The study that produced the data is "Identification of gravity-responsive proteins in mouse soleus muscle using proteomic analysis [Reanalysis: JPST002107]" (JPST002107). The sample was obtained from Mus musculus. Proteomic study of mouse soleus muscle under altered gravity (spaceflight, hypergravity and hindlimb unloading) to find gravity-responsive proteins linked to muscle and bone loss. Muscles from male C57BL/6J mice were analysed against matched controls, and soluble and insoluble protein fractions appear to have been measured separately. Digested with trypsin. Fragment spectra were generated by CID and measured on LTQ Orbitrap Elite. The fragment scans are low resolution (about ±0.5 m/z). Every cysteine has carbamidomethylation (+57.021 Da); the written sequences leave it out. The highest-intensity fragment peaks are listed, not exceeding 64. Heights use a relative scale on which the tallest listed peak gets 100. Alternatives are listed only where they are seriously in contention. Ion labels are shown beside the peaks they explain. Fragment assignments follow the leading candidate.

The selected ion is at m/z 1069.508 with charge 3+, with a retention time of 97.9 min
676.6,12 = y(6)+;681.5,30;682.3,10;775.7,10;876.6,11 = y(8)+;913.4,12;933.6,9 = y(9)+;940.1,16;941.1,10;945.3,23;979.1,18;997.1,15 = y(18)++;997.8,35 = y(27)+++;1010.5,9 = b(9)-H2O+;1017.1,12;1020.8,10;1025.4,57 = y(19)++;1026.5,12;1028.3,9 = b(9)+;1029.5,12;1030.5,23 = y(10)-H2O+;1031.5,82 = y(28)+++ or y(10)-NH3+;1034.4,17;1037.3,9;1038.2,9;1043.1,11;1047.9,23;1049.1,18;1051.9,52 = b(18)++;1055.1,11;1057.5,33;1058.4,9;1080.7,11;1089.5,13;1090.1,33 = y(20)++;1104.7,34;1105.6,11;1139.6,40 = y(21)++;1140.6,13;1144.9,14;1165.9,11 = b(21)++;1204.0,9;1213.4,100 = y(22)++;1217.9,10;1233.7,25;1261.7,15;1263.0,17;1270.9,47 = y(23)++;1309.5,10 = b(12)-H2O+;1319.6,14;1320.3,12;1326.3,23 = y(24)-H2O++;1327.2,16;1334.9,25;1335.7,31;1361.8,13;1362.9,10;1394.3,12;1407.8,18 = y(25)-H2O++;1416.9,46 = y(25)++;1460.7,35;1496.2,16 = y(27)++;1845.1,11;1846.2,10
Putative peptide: DTGTYEDFVEGLRVFDKEGN(+0.98)GTVMGAELR 55%